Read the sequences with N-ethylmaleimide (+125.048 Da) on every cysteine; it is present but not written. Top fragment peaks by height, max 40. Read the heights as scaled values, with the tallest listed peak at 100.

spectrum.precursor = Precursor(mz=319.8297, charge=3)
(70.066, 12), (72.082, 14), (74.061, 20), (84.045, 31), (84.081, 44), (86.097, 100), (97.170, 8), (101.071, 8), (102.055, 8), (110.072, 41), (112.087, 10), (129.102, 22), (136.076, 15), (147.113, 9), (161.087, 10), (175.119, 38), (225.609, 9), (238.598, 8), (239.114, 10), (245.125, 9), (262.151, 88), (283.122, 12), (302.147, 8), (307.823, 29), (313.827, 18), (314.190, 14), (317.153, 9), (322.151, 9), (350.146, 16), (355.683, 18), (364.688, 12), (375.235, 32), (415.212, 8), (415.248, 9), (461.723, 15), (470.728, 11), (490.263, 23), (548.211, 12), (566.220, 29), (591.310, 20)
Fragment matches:
74.06,imm T
84.05,imm Q-NH3
86.10,imm L/I
101.07,a1
110.07,imm H
112.09,imm R-NH3
175.12,y1
225.61,b4-H2O++
239.11,internal TH
245.13,y2-NH3
262.15,y2
283.12,b5-H2O++
313.83,parent-H2O+++
350.15,b3-NH3
355.68,y6-H2O++
364.69,y6++
375.24,y3
415.21,y7++
490.26,y4
566.22,b5-NH3
591.31,y5
Peptide matches: {"QTHTDLSR": "firm"}
Modifications: none
Chemical formula: C38H64N14O15
Calculated monoisotopic mass: 956.4676 Da
Intensity explained: 68%
Bonds covered: 7 of 7
Order not shown by the fragments: none

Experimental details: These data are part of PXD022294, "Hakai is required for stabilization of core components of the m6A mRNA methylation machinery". The biological material was derived from Drosophila melanogaster. Sample conditions: strain: S2R+; material: cells; genotype: control knockdown (lacZ dsRNA). Digestion of the proteins employed trypsin. Fragmentation: HCD; instrument: Q Exactive Plus.